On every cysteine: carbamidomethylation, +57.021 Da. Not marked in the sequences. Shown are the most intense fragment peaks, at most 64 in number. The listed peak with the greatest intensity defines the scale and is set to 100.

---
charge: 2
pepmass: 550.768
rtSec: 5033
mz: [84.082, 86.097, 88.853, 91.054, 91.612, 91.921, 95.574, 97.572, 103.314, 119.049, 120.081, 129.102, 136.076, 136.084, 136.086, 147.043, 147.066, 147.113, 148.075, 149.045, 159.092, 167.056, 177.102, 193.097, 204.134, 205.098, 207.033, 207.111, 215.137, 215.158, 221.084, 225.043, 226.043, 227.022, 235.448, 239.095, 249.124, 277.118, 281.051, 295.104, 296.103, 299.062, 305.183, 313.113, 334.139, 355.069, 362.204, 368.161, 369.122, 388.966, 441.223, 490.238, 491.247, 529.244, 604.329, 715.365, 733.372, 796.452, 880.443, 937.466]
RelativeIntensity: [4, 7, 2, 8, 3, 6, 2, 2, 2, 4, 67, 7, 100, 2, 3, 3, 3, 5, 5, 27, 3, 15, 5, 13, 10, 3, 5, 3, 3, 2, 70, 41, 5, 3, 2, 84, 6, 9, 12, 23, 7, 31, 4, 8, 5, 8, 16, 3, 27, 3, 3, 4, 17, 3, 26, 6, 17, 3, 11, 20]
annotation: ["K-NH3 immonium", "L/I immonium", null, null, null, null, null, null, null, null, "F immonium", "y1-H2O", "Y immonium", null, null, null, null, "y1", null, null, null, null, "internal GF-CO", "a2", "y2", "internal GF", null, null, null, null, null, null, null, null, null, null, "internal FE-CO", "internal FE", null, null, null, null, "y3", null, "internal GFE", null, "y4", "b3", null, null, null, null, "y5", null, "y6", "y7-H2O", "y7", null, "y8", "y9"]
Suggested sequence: YGFEIEGTGK [99%]
Modified residues: none; Monoisotopic mass: 1099.5186 Da; Intensity explained: 45%; Backbone bonds with an ion: 9 of 9; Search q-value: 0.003; Neutral mass: 1099.521 Da

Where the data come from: Sample details: organism: Homo sapiens; material: cell line lysate, R-catcher-enriched proteins; treatment: R-catcher pull-down (N-terminal arginylation binder); extract: whole-protein tryptic digest, high-pH RPLC fractionated; fraction: high-pH fraction 08. The digesting enzyme was trypsin. The instrument was Q Exactive, and the fragmentation method was HCD.